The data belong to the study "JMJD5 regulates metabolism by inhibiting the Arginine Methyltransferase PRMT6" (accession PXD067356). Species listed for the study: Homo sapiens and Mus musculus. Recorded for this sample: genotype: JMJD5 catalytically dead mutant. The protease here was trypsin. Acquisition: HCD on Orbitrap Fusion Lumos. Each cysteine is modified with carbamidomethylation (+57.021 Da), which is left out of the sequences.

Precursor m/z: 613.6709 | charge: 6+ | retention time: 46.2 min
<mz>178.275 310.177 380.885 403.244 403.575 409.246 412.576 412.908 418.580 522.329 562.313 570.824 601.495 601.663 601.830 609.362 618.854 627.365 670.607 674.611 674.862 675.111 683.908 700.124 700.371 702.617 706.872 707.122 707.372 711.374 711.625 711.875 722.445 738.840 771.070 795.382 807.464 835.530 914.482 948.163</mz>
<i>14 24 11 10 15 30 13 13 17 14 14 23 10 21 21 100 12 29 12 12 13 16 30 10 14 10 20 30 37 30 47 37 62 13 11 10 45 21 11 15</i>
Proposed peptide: QLHRAGLLHNILPSQSTDLHHSVGTELLSLVYK, probability 90%
Formula: C164H266N48O48
Precursor mass error: -0.9 ppm
Bond coverage: 9 of 32
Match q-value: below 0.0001
Protein match: DNA-dependent protein kinase catalytic subunit (PRKDC, P78527)
Location: 1457-1489
Residues whose order the peaks leave open: Q1-N10, P13-E26, Y32-K33
Assigned peaks: 609.362: y5; 722.445: y6; 683.908: b12 2+; 409.246: y3; 627.365: b11 2+; 310.177: y2; 570.824: b10 2+; 835.530: y7; 418.580: b11 3+; 948.163: b26 3+; 562.313: b10-NH3 2+; 522.329: y4; 618.854: b11-NH3 2+; 771.070: y21 3+; 380.885: b10 3+